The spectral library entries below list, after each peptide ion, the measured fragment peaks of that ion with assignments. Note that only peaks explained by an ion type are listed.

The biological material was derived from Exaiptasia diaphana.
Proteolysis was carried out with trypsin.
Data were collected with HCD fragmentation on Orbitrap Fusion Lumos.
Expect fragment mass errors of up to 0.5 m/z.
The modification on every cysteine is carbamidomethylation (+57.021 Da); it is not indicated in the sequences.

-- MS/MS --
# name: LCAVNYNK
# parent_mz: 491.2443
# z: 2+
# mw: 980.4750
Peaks
129.15 ... 999 y1-H2O
136.15 ... 523 imm. Y
147.10 ... 376 y1
244.23 ... 188 y2-NH3
246.12 ... 158 a2
261.16 ... 208 y2
274.19 ... 176 b2
538.36 ... 216 y4
541.35 ... 169 b5-NH3
637.40 ... 162 y5
708.47 ... 432 y6
709.46 ... 191 y6 isotope
868.46 ... 262 y7
869.49 ... 161 y7 isotope
Conf.: 0.99